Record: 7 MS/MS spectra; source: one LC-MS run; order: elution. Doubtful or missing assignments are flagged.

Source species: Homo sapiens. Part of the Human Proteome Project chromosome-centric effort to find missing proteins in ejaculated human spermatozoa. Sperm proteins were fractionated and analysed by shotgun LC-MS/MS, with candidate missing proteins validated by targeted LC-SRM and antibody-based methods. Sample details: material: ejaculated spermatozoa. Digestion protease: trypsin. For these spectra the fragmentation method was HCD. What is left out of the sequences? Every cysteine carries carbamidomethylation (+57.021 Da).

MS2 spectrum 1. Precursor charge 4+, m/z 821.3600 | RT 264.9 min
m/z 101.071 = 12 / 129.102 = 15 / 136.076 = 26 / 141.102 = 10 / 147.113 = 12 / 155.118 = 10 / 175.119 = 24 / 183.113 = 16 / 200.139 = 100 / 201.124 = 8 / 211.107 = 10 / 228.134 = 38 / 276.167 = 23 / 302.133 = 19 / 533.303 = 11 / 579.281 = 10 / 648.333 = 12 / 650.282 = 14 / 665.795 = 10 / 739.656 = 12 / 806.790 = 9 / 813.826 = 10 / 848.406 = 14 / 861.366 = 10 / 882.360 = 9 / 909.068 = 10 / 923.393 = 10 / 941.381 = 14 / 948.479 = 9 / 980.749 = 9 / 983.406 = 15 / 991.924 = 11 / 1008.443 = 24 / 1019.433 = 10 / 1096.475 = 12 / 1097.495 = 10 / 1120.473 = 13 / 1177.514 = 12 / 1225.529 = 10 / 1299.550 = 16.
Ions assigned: 101.071: Q immonium, 136.076: Y immonium, 175.119: y1, 200.139: a2, 211.107: b2-NH3, 228.134: b2, 276.167: y2, 533.303: y4, 648.333: y5, 650.282: y10++, 848.406: y7, 909.068: y22+++, 923.393: y15++, 983.406: b17-H2O++, 991.924: y16++, 1008.443: y8, 1120.473: y18++, 1299.550: y10
Possible sequences:
1) NLNSEN[Deamidated]EQLQEHCAMAIYQCAEDKETR 0.25
2) NLN[Deamidated]SENEQLQEHCAMAIYQCAEDKETR 0.25
3) NLNSENEQLQEHCAMAIYQCAEDKETR selected as M+1 0.15
4) NLNSENEQ[Deamidated]LQEHCAMAIYQCAEDKETR 0.15

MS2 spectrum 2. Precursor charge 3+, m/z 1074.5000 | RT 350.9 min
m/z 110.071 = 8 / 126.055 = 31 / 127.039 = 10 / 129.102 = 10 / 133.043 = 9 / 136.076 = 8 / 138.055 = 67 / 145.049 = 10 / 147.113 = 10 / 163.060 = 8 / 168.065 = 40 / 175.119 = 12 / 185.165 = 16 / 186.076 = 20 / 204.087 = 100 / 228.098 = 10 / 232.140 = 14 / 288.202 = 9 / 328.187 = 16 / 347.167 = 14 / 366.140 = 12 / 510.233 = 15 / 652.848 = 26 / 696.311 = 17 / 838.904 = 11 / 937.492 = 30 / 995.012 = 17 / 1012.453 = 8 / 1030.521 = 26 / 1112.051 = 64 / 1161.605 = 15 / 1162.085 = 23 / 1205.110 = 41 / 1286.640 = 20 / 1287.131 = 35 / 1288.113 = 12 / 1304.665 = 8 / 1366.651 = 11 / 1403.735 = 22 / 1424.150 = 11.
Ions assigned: 133.043: C(cam) immonium, 136.076: Y immonium, 175.119: y1, 228.098: b3-H2O, 288.202: y2, 652.848: y10++, 937.492: y15++, 995.012: y16++, 1030.521: y17++, 1112.051: y18++, 1161.605: y19++, 1205.110: y20++, 1286.640: y21++, 1287.131: y21++ 13C, 1366.651: y22++
Possible sequences:
1) ASSENCYSVYADQVNIDYLMNRPQNLR selected as M+1 0.90
Modifications: only the fixed ones; Calculated monoisotopic mass: 3219.4713 Da; Cleavages seen: 11 of 26; Protein: A-kinase anchor protein 4 (AKAP4, Q5JQC9)

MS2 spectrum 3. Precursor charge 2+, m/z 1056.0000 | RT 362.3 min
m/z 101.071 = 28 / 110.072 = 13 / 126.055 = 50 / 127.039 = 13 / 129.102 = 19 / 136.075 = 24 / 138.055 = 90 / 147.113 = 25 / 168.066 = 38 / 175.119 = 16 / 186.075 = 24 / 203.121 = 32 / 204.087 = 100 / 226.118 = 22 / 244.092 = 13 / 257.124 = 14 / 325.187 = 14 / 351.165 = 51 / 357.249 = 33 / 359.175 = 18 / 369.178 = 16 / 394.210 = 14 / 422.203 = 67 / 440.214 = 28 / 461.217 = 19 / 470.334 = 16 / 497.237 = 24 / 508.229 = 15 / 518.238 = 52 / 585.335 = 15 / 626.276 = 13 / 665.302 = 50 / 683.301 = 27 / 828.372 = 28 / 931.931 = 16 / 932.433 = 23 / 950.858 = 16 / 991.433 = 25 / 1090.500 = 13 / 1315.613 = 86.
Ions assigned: 101.071: Q immonium, 129.102: y1-H2O, 136.075: Y immonium, 147.113: y1, 226.118: internal PQ, 244.092: internal GEG, 325.187: internal PQV, 351.165: b4-H2O, 369.178: b4, 422.203: b5-H2O, 440.214: b5, 461.217: y4, 497.237: b6, 518.238: y5, 626.276: b7, 665.302: y6, 683.301: b8, 828.372: y7, 991.433: y8, 1090.500: y9, 1315.613: y11
Possible sequences:
1) [Gln->pyro-Glu]-QLGSAGEGLPQVYYFGPCGK 0.99
Modifications: cyclisation to pyroglutamate on the N-terminus; Calculated monoisotopic mass: 2109.9830 Da; Cleavages seen: 13 of 19; Protein: Casein kinase I isoform gamma-1 (CSNK1G1, Q9HCP0)

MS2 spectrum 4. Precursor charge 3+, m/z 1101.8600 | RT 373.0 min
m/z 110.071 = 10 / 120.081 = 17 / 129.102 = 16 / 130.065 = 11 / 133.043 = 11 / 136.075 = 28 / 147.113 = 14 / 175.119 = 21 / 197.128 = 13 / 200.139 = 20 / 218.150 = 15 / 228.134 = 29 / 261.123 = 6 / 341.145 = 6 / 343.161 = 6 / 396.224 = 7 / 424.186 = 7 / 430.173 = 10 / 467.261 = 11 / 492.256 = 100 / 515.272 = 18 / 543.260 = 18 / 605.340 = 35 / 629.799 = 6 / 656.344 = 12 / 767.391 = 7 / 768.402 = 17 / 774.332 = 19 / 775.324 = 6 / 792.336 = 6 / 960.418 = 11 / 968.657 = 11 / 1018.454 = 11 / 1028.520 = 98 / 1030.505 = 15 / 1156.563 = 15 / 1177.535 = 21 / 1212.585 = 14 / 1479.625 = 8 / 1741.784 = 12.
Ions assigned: 133.043: a1, 136.075: Y immonium, 175.119: y1, 197.128: internal PV, 200.139: internal VQ-CO, 228.134: internal VQ, 261.123: internal PY, 396.224: internal PAVQ, 424.186: internal PYY, 467.261: internal PAVQA, 492.256: y4, 605.340: y5, 768.402: y6, 774.332: b7-H2O, 792.336: b7, 960.418: b9, 1028.520: y8
Possible sequences:
1) CCGLTSLPAVQAPVIQECYQPYYLPGYR 0.90
Modifications: only the fixed ones; Calculated monoisotopic mass: 3302.5563 Da; Cleavages seen: 7 of 27; Protein: Tektin-5 (TEKT5, Q96M29)

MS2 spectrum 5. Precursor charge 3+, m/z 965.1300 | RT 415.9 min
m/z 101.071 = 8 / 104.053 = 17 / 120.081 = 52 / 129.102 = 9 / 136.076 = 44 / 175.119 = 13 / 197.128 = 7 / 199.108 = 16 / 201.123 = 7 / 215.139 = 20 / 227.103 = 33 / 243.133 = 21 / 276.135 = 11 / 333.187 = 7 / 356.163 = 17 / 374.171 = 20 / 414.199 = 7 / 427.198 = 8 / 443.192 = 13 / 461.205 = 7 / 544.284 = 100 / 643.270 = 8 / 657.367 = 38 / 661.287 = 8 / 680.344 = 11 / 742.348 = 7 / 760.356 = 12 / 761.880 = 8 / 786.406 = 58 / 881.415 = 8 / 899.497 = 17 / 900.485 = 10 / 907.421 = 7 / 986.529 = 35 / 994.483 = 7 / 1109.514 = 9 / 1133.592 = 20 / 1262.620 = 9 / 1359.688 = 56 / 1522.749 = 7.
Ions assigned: 101.071: Q immonium, 104.053: M immonium, 120.081: F immonium, 136.076: Y immonium, 175.119: y1, 199.108: internal PE-CO, 201.123: internal SI, 215.139: a2, 227.103: internal PE, 243.133: b2, 276.135: internal FQ, 333.187: y3, 356.163: b3-H2O, 374.171: b3, 427.198: b4-H2O, 461.205: internal PEFS, 544.284: y5, 643.270: b6-H2O, 657.367: y6, 661.287: b6, 680.344: y12++, 742.348: b7-H2O, 760.356: b7, 761.880: y13++, 786.406: y7, 899.497: y8, 907.421: b8, 986.529: y9, 1133.592: y10, 1262.620: y11, 1359.688: y12, 1522.749: y13
Possible sequences:
1) EIMASEVFTSFQYPEFSIELPNTGR selected as M+1 0.90
Modifications: none; Calculated monoisotopic mass: 2891.3688 Da; Cleavages seen: 16 of 24; Protein: Protein-glutamine gamma-glutamyltransferase 4 (TGM4, P49221)

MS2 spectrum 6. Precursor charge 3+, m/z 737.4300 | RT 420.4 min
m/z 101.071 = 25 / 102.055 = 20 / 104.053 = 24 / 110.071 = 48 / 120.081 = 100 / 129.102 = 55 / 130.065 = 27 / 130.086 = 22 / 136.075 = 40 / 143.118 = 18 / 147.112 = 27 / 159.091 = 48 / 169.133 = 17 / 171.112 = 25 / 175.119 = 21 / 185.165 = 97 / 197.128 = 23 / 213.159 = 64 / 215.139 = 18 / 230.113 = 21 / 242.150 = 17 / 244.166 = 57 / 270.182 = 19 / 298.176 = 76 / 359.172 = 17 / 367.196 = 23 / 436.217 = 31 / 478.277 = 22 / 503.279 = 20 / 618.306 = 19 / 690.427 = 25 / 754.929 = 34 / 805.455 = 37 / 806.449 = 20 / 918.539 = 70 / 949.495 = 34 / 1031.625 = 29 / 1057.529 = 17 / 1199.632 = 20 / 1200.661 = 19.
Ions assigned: 101.071: Q immonium, 110.071: H immonium, 120.081: F immonium, 129.102: y1-H2O, 130.086: y1-NH3, 147.112: y1, 169.133: internal PV-CO, 185.165: a2, 197.128: internal PV, 213.159: b2, 230.113: internal TQ, 242.150: internal QL, 244.166: y2, 298.176: y3-NH3, 503.279: y5, 618.306: y6, 754.929: y14++, 949.495: y9, 1199.632: y11
Possible sequences:
1) VLFTQLPVLHIFAIN[Deamidated]STAPK 0.90
Modifications: deamidation on N15; Calculated monoisotopic mass: 2209.2511 Da; Cleavages seen: 8 of 19; Protein: Dynein axonemal heavy chain 8 (DNAH8, Q96JB1)

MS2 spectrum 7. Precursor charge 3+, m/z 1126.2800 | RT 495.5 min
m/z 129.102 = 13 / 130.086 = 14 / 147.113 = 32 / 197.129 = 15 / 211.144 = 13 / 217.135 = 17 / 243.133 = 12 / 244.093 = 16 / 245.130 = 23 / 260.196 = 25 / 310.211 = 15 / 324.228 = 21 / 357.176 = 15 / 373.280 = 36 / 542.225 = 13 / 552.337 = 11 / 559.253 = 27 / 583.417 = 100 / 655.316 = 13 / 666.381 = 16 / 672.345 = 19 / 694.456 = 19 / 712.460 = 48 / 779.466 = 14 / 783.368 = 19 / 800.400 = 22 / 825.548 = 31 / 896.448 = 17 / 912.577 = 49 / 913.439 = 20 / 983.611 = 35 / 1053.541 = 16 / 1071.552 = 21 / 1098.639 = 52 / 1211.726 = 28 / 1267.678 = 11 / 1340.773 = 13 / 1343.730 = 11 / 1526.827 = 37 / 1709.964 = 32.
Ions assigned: 129.102: y1-H2O, 130.086: y1-NH3, 147.113: y1, 197.129: internal PV, 211.144: internal PI, 217.135: a2, 243.133: internal LE, 244.093: internal EN, 245.130: b2, 260.196: y2, 310.211: internal PVL, 324.228: internal PIL, 357.176: internal LEN, 373.280: y3, 542.225: b5-NH3, 552.337: internal PVLIE, 559.253: b5, 583.417: y5, 655.316: b6-NH3, 672.345: b6, 694.456: y6-H2O, 712.460: y6, 783.368: b7-NH3, 800.400: b7, 825.548: y7, 896.448: b8-NH3, 912.577: y8, 983.611: y9, 1053.541: b10-H2O, 1071.552: b10, 1098.639: y10, 1211.726: y11, 1267.678: b12, 1340.773: y12, 1526.827: y14
Possible sequences:
1) MLENALQLGTPVLIEN[Deamidated]IGEELDASIEPILLK 0.55
2) MLENALQLGTPVLIENIGEELDASIEPILLK selected as M+1 0.40
The 1 Da shift has two readings: isotope or deamidation.
Protein: Dynein axonemal heavy chain 3 (DNAH3, Q8TD57)